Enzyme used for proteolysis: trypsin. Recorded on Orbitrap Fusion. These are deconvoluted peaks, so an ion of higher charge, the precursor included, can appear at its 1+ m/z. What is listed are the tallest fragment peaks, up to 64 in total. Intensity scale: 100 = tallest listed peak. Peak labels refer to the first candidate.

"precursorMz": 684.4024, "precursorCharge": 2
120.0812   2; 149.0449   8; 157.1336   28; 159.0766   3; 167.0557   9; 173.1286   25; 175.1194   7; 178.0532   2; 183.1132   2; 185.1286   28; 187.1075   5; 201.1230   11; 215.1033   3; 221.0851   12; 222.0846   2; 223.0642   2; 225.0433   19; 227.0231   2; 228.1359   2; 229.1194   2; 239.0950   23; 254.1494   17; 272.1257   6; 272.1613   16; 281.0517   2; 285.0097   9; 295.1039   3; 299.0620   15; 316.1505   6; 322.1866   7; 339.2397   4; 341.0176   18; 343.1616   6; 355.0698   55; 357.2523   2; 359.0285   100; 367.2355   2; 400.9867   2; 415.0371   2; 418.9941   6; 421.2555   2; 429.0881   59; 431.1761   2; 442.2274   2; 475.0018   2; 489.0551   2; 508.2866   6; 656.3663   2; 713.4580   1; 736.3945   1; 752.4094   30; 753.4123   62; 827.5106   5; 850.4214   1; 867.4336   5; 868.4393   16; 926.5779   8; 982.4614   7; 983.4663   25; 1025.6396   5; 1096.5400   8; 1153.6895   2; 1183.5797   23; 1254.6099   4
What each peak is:
175.1194: y(1)
713.4580: y(6)
827.5106: y(7)
926.5779: y(8)
1025.6396: y(9)
1153.6895: y(11)
215.1033: b(2)
272.1257: b(3)
343.1616: b(4)
442.2274: b(5)
187.1075: a(2)
Top hit: DVGAVVNAIQILR (prob. 90%)
PTMs: none | Chemical formula: C60H106N18O18 | Calculated mass: 1366.7932 Da | Error: -2.2 ppm | Intensity explained: 7% | Stretches of unproven order: D1-V2, A8-L12